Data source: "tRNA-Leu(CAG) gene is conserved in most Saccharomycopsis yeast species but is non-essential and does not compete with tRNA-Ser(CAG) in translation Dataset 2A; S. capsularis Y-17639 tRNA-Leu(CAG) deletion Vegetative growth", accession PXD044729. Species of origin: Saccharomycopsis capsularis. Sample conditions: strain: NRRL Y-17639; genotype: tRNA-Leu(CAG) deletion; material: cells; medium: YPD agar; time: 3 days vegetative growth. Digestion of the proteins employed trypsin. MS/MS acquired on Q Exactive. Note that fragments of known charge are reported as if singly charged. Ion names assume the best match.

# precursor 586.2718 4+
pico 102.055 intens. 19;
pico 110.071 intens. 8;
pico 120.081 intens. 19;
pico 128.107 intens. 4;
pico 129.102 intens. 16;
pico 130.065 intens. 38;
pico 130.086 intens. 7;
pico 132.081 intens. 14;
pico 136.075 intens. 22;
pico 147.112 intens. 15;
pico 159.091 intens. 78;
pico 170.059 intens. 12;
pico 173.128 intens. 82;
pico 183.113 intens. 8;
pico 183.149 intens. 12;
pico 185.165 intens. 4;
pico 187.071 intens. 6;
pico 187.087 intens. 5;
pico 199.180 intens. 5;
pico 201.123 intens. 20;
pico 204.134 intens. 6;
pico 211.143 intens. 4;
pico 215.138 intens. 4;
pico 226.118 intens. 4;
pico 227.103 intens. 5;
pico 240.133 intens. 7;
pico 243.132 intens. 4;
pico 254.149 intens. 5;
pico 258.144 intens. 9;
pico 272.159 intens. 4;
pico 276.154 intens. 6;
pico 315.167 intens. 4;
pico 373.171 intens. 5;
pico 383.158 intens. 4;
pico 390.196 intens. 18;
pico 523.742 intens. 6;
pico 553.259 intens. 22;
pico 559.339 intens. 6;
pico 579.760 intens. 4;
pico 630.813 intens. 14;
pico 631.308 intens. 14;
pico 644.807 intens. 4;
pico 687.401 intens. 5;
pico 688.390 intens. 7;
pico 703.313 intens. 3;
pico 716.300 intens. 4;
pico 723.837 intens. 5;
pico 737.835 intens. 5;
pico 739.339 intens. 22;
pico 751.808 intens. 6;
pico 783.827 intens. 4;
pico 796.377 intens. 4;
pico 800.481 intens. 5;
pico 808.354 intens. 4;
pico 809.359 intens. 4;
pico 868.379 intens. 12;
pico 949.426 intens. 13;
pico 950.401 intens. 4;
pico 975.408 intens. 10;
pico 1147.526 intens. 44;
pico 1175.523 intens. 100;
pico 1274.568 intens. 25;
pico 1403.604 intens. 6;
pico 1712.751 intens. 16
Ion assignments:
* 147.112 = y(1) +K
* 276.154 = y(2) +E
* 390.196 = y(3) +N
* 553.259 = y(4) +Y
* 739.339 = y(5) +W
* 868.379 = y(6) +E
* 716.300 = y(10)++
* 751.808 = y(11)++ +A
* 808.354 = y(12)++ +I
* 1712.751 = y(13) +P
* 201.123 = b(2) +SL
* 258.144 = b(3) +G
* 1175.523 = b(12)
* 129.102 = y(1)-H2O
* 130.086 = y(1)-NH3
* 373.171 = y(3)-NH3
* 187.087 = y(3)-NH3++
* 183.113 = b(2)-H2O
* 240.133 = b(3)-H2O
* 173.128 = a(2)
* 1147.526 = a(12)
* 183.149 = int. PI-CO
* 187.071 = int. GE
* 211.143 = int. PI
* 227.103 = int. EP
* 102.055 = imm E
* 136.075 = imm Y
* 159.091 = imm W
Suggested sequence: SLGSVGEPIAPEIWEWYNEK, carrying a calcium ion in place of two protons (+37.947 Da) at an undetermined site
Confidence: fairly confident, 90%
Neutral mass: 2341.058 Da